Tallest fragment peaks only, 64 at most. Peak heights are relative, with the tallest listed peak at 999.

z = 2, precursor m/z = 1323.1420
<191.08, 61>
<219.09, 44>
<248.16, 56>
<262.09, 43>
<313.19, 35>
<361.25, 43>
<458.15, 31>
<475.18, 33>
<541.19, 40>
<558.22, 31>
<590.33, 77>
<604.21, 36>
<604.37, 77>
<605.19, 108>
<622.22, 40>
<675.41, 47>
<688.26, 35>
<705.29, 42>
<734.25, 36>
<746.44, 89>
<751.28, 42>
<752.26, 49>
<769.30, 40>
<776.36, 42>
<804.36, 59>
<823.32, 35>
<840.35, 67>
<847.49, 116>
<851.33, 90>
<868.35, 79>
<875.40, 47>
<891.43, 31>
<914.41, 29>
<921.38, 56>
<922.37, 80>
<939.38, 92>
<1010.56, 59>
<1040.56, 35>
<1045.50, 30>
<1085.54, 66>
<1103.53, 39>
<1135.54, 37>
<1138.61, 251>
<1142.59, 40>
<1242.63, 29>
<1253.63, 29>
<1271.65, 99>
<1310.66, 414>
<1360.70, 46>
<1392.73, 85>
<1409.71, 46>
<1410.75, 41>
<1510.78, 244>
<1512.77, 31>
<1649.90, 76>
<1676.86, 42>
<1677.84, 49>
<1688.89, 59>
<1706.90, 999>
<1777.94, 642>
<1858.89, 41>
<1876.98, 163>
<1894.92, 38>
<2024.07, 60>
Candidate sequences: {"TGSDNM[Oxidation]FVAPVTVGDGAYTAAGSVITK": 0.99}
Modified residues: oxidation on M6
Formula: C114H181N29O41S
Calculated monoisotopic mass: 2644.2690 Da
Precursor error: +0.2 ppm
Matched intensity: 77%
Bond coverage: 17 of 26
Species: Streptomyces rimosus
Precursor neutral mass: 2644.269 Da
Residues whose order the peaks leave open: T1-N5, P10-V11, G16-A17, G22-V24, T26-K27
Annotated peaks:
1706.90 y18
1777.94 y19
1310.66 y14
1138.61 y12
1510.78 y16
1876.98 y20
847.49 y9
605.19 b6-NH3
939.38 b9
851.33 b8-NH3
746.44 y8
922.37 b9-NH3
868.35 b8
604.37 y6
840.35 a8
2024.07 y21
1010.56 y10
1688.89 y18-H2O
804.36 b8-CH4SO
921.38 b9-H2O
248.16 y2
752.26 b7-NH3
675.41 y7
1409.71 y15
262.09 NM[Oxidation] internal
361.25 y3
751.28 b7-H2O
705.29 b7-CH4SO
769.30 b7
622.22 b6
604.21 b6-H2O
475.18 b5
558.22 b6-CH4SO
458.15 b5-NH3
1253.63 y13

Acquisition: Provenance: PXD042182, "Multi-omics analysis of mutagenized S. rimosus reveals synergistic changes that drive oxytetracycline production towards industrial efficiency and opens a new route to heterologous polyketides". This sample is of Streptomyces rimosus subsp. rimosus origin. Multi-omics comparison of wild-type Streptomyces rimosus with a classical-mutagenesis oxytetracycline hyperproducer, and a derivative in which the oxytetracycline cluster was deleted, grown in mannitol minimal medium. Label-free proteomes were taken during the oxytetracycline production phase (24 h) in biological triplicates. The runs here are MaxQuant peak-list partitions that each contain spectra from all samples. Experimental condition: material: cells. Proteins were digested with trypsin. Instrument | Q Exactive HF. Fragment peaks have been charge-reduced to 1+ wherever their charge could be determined.